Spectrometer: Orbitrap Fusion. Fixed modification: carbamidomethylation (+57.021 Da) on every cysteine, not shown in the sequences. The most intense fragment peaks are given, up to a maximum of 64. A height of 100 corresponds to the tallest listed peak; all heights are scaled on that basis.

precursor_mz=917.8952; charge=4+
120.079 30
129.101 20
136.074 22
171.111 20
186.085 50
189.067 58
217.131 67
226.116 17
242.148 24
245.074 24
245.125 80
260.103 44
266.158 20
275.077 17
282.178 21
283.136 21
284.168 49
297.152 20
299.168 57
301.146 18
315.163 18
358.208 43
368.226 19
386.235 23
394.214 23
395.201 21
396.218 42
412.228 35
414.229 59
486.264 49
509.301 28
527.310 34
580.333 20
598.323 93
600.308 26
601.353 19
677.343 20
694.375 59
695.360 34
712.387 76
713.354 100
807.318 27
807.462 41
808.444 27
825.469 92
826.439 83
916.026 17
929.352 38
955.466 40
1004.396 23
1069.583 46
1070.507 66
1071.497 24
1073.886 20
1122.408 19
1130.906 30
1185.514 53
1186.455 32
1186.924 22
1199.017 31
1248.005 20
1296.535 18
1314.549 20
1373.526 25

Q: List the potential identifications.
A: LGGSVLGQIPFLQNCEDEDS[+79.9663]DEDDELDSVQHK
Estimated confidence: very high

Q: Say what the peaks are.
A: {"imm. F": 120.079, "y1-H2O": 129.101, "b2": 171.111, "int(GQ)": 186.085, "int(PF-CO)": 217.131, "int(QI)": 242.148, "int(ED)": 245.074, "int(PF)": 245.125, "y2-H2O": 266.158, "int(NC)": 275.077, "y2": 284.168, "b4-H2O": 297.152, "int(LGQ)": 299.168, "int(GGSV)": 301.146, "b4": 315.163, "int(IPF)": 358.208, "a5": 386.235, "y3-H2O": 394.214, "y3-NH3": 395.201, "b5-H2O": 396.218, "y3": 412.228, "b5": 414.229, "int(QIPF)": 486.264, "b6-H2O": 509.301, "b6": 527.310, "y5": 598.323, "int(PFLQN)": 600.308, "b8-H2O": 694.375, "b8-NH3": 695.360, "b8": 712.387, "y6": 713.354, "y14-H3PO4^2": 807.318, "b9-H2O": 807.462, "b9-NH3": 808.444, "b9": 825.469, "y7": 826.439, "y16-H3PO4^2": 929.352, "y8": 955.466, "b11": 1069.583, "y9": 1070.507, "y9 13C": 1071.497, "y18-H3PO4^2": 1073.886, "y19-H3PO4^2": 1130.906, "y10": 1185.514, "y11-H2O": 1296.535, "y11": 1314.549, "y23-H3PO4^2": 1373.526}

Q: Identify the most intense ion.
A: That peak, m/z 713.354, is y6: the last 6 residues (DSVQHK), charge 1+.